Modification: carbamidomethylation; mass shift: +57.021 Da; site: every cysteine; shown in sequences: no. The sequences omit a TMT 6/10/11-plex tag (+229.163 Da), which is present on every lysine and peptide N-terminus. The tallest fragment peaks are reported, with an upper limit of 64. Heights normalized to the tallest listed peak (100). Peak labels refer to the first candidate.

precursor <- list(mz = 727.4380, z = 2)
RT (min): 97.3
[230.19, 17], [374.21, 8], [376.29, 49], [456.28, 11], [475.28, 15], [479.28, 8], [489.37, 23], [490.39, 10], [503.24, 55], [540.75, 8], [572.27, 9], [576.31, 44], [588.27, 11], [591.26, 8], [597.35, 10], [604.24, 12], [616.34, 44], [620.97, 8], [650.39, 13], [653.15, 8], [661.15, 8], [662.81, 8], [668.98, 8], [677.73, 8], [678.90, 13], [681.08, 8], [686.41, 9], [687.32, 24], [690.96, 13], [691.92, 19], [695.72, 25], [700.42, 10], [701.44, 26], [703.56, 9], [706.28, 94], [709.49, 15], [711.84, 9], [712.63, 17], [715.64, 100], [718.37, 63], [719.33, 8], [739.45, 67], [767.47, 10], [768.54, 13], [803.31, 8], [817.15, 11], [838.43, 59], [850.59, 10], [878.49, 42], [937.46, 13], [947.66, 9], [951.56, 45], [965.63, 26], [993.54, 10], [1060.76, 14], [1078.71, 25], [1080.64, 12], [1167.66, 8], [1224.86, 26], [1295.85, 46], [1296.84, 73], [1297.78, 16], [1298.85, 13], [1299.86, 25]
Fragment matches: 739.45 is y4; 718.37 is prec-H2O^2; 838.43 is y5; 503.24 is b3; 376.29 is y1; 951.56 is y6; 576.31 is y3; 616.34 is b4; 878.49 is b6; 965.63 is b7; 1078.71 is b8; 489.37 is y2; 475.28 is a3; 1080.64 is y7; 490.39 is y2 iso1; 374.21 is b2; 1167.66 is y8; 540.75 is y7^2
Best candidate: GSEIVYSLK
Probability: 99%
Modified residues: only the fixed ones
Elemental formula: C61[13C]8H114N12[15N]2O19
Calculated mass: 1452.8594 Da
Intensity explained: 42%
From protein: CDT1 Geminin-binding domain-containing protein (PAPYR_1409, A0ABQ8USV4)
Species: Paratrimastix pyriformis
Order taken from the database: none

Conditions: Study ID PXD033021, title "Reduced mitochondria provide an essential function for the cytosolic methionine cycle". Sample origin: Paratrimastix pyriformis. Sample conditions: material: cells; tmt channels: differential centrifugation subcellular fractions (LOPIT). enzyme=trypsin. MS/MS on Orbitrap Fusion, fragmentation by CID. The fragment scans are low resolution (about ±0.5 m/z).